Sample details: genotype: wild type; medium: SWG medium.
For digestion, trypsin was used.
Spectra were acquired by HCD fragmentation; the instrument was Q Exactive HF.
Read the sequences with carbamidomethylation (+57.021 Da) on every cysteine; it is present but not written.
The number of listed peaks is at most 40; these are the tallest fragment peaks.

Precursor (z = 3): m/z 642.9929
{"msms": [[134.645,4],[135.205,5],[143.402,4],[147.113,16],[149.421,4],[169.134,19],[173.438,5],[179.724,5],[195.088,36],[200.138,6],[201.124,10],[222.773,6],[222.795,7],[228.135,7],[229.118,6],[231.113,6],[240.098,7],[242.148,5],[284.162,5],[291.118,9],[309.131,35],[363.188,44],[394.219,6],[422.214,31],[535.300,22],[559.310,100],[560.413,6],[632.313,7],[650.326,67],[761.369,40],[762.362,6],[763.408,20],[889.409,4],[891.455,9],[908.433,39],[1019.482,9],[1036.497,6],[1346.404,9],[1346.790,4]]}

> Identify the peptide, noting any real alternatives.
GHNILDLQQFSDPVSEK (0.99)

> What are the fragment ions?
- 147.113: y1
- 195.088: b2
- 200.138: NI-CO internal
- 201.124: LD-CO internal
- 228.135: NI internal
- 229.118: LD internal
- 284.162: PVS internal
- 291.118: b3-H2O
- 309.131: b3
- 363.188: y3
- 394.219: a4
- 422.214: b4
- 535.300: b5
- 559.310: y5
- 632.313: b6-H2O
- 650.326: b6
- 761.369: y7
- 763.408: b7
- 908.433: y8
- 1036.497: y9

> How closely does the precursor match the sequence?
+4.4 ppm, based on a calculated m/z of 642.9900.

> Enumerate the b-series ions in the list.
b2, b3, b4, b5, b6 and b7.